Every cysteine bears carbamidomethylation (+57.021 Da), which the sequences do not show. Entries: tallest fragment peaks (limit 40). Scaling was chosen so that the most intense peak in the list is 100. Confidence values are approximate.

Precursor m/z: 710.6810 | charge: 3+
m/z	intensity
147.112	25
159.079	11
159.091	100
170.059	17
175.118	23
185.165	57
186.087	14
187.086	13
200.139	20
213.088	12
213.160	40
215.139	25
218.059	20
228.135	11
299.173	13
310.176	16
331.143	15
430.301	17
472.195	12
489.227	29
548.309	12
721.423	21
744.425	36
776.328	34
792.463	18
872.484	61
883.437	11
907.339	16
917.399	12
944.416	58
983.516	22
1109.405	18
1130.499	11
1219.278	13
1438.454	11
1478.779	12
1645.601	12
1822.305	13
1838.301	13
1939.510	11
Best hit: KASAECEPAWQGAGQEIGLK
Confidence: 90%
Molecular formula: C91H144N26O31S
Precursor mass error: +0.0 ppm
Bond coverage: 8 of 19
Protein match: Actin-modulator (RRG08_012697, A0AAE1DWH0)
Measured neutral mass: 2129.021 Da
Order not fixed by the main ion series: K1-A2, S3-E7, P8-A9, G12-A13, G14-E16, I17-L19
Interpreted peaks:
147.112	25	y1
159.079	11	unknown
159.091	100	imm W
170.059	17	unknown
175.118	23	unknown
185.165	57	unknown
186.087	14	int(QG)
187.086	13	unknown
200.139	20	b2
213.088	12	unknown
213.160	40	unknown
215.139	25	unknown
218.059	20	unknown
228.135	11	unknown
299.173	13	unknown
310.176	16	unknown
331.143	15	unknown
430.301	17	y4
472.195	12	unknown
489.227	29	unknown
548.309	12	unknown
721.423	21	unknown
744.425	36	y7
776.328	34	b7
792.463	18	unknown
872.484	61	y9
883.437	11	unknown
907.339	16	unknown
917.399	12	unknown
944.416	58	b9
983.516	22	y10-NH3
1109.405	18	unknown
1130.499	11	b10
1219.278	13	unknown
1438.454	11	unknown
1478.779	12	unknown
1645.601	12	unknown
1822.305	13	unknown
1838.301	13	unknown
1939.510	11	unknown

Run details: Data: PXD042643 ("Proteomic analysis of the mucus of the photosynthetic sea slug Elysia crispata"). The biological material was derived from Elysia crispata. Conditions of this sample: material: mucus; time: adult. Cleaved with trypsin. Tandem mass spectra were obtained on Q Exactive by means of HCD fragmentation.